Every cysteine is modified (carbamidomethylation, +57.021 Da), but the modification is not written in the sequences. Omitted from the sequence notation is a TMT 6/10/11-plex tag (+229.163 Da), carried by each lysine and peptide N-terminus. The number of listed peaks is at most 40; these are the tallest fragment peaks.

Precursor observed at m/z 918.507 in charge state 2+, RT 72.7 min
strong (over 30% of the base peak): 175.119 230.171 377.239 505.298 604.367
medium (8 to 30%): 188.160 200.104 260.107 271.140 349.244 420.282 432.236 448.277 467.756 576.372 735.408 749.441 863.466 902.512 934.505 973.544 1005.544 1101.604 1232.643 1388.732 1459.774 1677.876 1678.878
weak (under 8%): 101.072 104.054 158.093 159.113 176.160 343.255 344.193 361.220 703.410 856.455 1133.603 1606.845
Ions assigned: y1 +R at 175.119 | y3 +SV at 361.220 | y7 at 703.410 | y9 +AQ at 902.512 | y10 +A at 973.544 | y11 +Q at 1101.604 | y12 +M at 1232.643 | y14 +GV at 1388.732 | y15 +A at 1459.774 | b1 +F at 377.239 | b2 +A at 448.277 | b3 +G at 505.298 | b4 +V at 604.367 | b5 +M at 735.408 | b6 +Q at 863.466 | b7 +A at 934.505 | b8 +A at 1005.544 | b9 +Q at 1133.603 | y1-NH3 at 158.093 | y3-NH3 at 344.193 | a1 at 349.244 | a2 at 420.282 | a4 at 576.372 | internal QA at 200.104 | internal MQ at 260.107 | internal QAA at 271.140 | imm Q at 101.072 | imm M at 104.054 | whole tag at 230.171
Interpretation: FAGVMQAAQAASISVR (0.99)
Modified residues: only the fixed ones
Elemental formula: C77[13C]4H135N22[15N]O23S
Calculated monoisotopic mass: 1834.9926 Da
Explained intensity: 83%
Backbone bonds with an ion: 11 of 15
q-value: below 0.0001
Protein's organism: Mus musculus
Observed mass: 1834.999 Da

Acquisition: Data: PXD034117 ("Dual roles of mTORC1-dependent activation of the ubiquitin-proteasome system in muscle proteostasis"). Source organism: Mus musculus. Gastrocnemius or tibialis anterior lysed in SDC, trypsin digested, TMT 10-plex labeled, high-pH fractionated into 12 fractions; nanoLC (EASY-nLC 1000, C18, 90 min gradient) on Q Exactive HF, HCD. enzyme=trypsin. Acquired on Q Exactive HF.